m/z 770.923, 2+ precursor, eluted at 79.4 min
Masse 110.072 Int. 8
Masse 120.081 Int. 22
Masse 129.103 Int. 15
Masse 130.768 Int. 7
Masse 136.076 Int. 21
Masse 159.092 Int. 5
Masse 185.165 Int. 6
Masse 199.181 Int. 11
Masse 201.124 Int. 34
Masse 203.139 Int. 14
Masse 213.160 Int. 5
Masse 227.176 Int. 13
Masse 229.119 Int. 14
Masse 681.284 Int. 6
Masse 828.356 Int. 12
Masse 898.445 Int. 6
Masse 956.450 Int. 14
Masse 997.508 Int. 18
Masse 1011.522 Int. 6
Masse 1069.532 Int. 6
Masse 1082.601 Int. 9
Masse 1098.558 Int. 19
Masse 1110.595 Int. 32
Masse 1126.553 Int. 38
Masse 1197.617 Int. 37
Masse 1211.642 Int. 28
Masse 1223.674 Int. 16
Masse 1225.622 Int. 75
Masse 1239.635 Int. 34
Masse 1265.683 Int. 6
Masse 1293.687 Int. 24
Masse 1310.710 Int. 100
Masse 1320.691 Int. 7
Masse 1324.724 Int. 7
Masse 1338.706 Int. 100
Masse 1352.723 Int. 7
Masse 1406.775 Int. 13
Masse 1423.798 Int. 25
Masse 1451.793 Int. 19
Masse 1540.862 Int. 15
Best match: DLGEEHFKGLVLIA, 98%
Modifications: none
Monoisotopic mass: 1539.8297 Da
Matched intensity: 63%
Backbone bonds with an ion: 8 of 13
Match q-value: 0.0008
Protein: Albumin (ALB, P02769)
Residues: 37-50
Protein's organism: Bos taurus
Neutral mass: 1539.831 Da
Peak labels: 110.072: H immonium; 120.081: F immonium; 185.165: int(LV-CO); 199.181: int(LI-CO); 201.124: a2; 203.139: y2; 213.160: int(LV); 227.176: int(LI); 229.119: b2; 681.284: b6; 828.356: b7; 956.450: b8; 1098.558: a10; 1126.553: b10; 1225.622: b11; 1310.710: a12; 1320.691: b12-H2O; 1338.706: b12; 1423.798: a13; 1451.793: b13

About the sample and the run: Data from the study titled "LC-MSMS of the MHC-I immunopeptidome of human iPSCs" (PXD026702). Source species: Homo sapiens. The experiment did not involve protease digestion of the sample. Acquisition instrument: Q Exactive HF.